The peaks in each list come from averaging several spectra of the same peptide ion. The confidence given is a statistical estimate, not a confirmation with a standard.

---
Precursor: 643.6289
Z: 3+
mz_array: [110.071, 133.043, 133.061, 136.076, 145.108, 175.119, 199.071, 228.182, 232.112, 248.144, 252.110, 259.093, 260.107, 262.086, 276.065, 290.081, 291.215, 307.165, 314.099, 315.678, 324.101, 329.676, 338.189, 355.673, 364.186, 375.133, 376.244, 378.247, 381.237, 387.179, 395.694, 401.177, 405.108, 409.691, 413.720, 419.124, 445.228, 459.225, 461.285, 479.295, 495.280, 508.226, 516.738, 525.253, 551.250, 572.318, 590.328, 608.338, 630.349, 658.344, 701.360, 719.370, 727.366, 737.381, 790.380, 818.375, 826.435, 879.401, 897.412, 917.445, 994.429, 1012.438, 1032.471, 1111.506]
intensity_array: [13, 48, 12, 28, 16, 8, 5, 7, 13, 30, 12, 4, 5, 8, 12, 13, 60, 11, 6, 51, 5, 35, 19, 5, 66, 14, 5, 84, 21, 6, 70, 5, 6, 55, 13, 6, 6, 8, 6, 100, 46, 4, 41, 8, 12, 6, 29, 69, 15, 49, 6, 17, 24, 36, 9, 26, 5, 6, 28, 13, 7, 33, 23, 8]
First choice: (itraq4)-VHNYC(cam)VDC(cam)EETSK(itraq4) (secure, 99%)
PTMs: an iTRAQ 4-plex tag on the N-terminus, carbamidomethylation on C5, carbamidomethylation on C8 and an iTRAQ 4-plex tag on K13
Share of listed intensity explained: 75%
Residues whose order the peaks leave open: V1-H2
Peak identities:
| m/z | ion |
|---|---|
| 110.071 | immonium H |
| 133.043 | immonium C(cam) |
| 136.076 | immonium Y |
| 145.108 | cleaved tag |
| 232.112 | int(C(cam)V-CO) |
| 248.144 | b3 2+ |
| 252.110 | int(HN) |
| 259.093 | int(EE) |
| 260.107 | int(C(cam)V) |
| 262.086 | int(C(cam)E-CO) |
| 276.065 | int(DC(cam)) |
| 290.081 | int(C(cam)E) |
| 291.215 | y1 |
| 324.101 | int(YC(cam)) |
| 329.676 | b4 2+ |
| 375.133 | int(C(cam)VD) |
| 378.247 | y2 |
| 381.237 | b2 |
| 401.177 | b5-NH3 2+ |
| 405.108 | int(DC(cam)E) |
| 409.691 | b5 2+ |
| 419.124 | int(C(cam)EE) |
| 459.225 | b6 2+ |
| 461.285 | y3-H2O |
| 479.295 | y3 |
| 495.280 | b3 |
| 508.226 | b7-NH3 2+ |
| 516.738 | b7 2+ |
| 590.328 | y4-H2O |
| 608.338 | y4 |
| 630.349 | a4 |
| 658.344 | b4 |
| 719.370 | y5-H2O |
| 737.381 | y5 |
| 790.380 | a5 |
| 818.375 | b5 |
| 879.401 | y6-H2O |
| 897.412 | y6 |
| 917.445 | b6 |
| 994.429 | y7-H2O |
| 1012.438 | y7 |
| 1032.471 | b7 |
| 1111.506 | y8 |

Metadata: The sample was sourced from Plasmodium falciparum. The experiment used HCD for fragmentation.